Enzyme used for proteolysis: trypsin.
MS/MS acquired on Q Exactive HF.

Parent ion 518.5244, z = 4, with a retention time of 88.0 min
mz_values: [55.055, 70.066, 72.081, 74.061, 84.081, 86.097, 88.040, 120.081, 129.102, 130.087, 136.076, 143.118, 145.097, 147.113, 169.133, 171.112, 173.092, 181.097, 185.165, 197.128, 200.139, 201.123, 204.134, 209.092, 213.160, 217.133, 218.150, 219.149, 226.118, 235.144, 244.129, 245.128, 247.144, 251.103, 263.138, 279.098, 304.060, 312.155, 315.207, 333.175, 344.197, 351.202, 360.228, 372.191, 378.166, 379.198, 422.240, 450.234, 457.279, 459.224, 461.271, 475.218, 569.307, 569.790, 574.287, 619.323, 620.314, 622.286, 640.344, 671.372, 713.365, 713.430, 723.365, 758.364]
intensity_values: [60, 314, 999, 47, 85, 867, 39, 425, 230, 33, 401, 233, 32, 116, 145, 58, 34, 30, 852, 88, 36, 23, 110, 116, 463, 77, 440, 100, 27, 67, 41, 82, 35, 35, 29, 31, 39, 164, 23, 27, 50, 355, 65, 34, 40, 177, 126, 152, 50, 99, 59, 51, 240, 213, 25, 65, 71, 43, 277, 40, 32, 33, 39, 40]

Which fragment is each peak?
y1 +K at 147.11, y1^2 at 74.06, y2 +A at 218.15, y3 +D at 333.18, y4 +K at 461.27, y6 +FD at 723.37, y10^2 at 569.79, y11^2 +V at 619.32, y13^2 +DY at 758.36, y16^3 +FPV at 620.31, b2 +LV at 213.16, b3 +F at 360.23, b4 +P at 457.28, b6 +VD at 671.37, y1-H2O at 129.10, y1-NH3 at 130.09, y2-H2O at 200.14, y2-NH3 at 201.12, a2 at 185.17, TA-CO internal at 145.10, PV-CO internal at 169.13, TA internal at 173.09, PV internal at 197.13, FP-CO internal at 217.13, VF-CO internal at 219.15, YV-CO internal at 235.14, DK internal at 244.13, FP internal at 245.13, VF internal at 247.14, DY-CO internal at 251.10, YV internal at 263.14, DY internal at 279.10, PVD internal at 312.16, VFP internal at 344.20, VDY internal at 378.17, FPVD internal at 459.22, PVDY internal at 475.22, PVDYV internal at 574.29, imm(P) at 70.07, imm(V) at 72.08, imm(K-NH3) at 84.08, imm(L/I) at 86.10, imm(D) at 88.04, imm(F) at 120.08, imm(Y) at 136.08

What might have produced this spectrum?
LVFPVDYVTADKFDKDAK
Estimated probability: 99%
Other contenders: none in contention
Likely also present: EPGLAFAFGK (2+), giving y2 at 204.13, y3 at 351.20, y4 at 422.24, y5 at 569.31, y6 at 640.34